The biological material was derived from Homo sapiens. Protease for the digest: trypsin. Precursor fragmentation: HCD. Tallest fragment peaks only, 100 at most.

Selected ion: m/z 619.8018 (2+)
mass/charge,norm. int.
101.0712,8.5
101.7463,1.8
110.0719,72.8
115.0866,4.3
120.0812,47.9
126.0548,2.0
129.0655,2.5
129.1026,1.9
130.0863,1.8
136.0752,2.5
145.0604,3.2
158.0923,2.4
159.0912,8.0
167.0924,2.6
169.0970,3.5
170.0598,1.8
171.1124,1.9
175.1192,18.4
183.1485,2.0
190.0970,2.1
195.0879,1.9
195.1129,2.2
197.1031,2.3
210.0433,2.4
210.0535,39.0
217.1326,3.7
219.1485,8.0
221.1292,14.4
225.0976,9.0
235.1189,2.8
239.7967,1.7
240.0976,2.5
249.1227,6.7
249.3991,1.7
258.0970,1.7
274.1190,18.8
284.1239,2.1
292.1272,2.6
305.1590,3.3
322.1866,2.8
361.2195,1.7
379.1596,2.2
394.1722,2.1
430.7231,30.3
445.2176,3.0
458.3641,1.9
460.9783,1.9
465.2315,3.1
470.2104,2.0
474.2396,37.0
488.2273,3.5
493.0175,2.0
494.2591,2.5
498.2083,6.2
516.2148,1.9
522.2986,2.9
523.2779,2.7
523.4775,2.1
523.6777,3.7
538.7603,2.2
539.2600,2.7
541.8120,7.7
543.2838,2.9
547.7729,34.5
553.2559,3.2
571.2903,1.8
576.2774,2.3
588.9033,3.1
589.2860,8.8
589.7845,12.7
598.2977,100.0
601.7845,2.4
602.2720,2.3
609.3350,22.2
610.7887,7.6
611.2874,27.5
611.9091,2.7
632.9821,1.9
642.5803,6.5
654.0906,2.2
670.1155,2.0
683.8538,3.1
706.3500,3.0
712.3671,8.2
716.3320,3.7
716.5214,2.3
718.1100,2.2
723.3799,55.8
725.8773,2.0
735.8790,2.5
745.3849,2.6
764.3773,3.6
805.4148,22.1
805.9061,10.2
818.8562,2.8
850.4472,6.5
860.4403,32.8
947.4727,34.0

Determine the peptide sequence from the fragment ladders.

The 2+ precursor ion, m/z 619.8018, has neutral mass 1237.589 Da.

y ladder, starting at 19.018 for water plus a proton, read from the C-terminus:
y1 175.1192: +156.1014 = R
y2 322.1866: +147.0674 = F
y4 522.2986: +200.1120 = a gap that may be L/I + S, or T + V (this step gives no order)
y5 609.3350: +87.0364 = S
y6 723.3799: +114.0449 = N
y7 860.4403: +137.0604 = H
y8 947.4727: +87.0324 = S
Interval from the last y ion to the full peptide (MH+): 291.12 = a gap that may be Q + Y (this step gives no order)

b series, reading in from the N-terminus, initial value a proton (1.007):
b(n) 145.0604: +144.0531 = a gap that may be G + S (this step gives no order)
b(n) 292.1272: +147.0668 = F
b(n) 379.1596: +87.0324 = S
b(n) 516.2148: +137.0552 = H

Sequence with mass gaps: <144.0531>FSHNS<200.1120>FR.

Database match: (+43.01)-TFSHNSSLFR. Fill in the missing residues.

(+43.01)-T accounts for the 144.0531 gap (calc. 144.053).
SL accounts for the 200.1120 gap (calc. 200.116).
Its calculated mass is 1237.584 Da, and the precursor gives 1237.589.

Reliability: 99%
Peak assignments: 110.0719 [immonium H] | 120.0812 [immonium F] | 145.0604 [b1+] | 158.0923 [y1-NH3+] | 175.1192 [y1+] | 197.1031 [SH-CO internal] | 225.0976 [SH internal] | 274.1190 [b2-H2O+] | 292.1272 [b2+] | 305.1590 [y2-NH3+] | 322.1866 [y2+] | 379.1596 [b3+] | 430.7231 [y7++] | 465.2315 [y8-H2O++] | 474.2396 [y8++] | 488.2273 [a4+] | 498.2083 [b4-H2O+] | 516.2148 [b4+] | 522.2986 [y4+] | 538.7603 [y9-H2O++] | 539.2600 [y9-NH3++] | 547.7729 [y9++] | 609.3350 [y5+] | 610.7887 [precursor-H2O++] | 611.2874 [precursor-NH3++] | 706.3500 [y6-NH3+] | 723.3799 [y6+] | 860.4403 [y7+] | 947.4727 [y8+]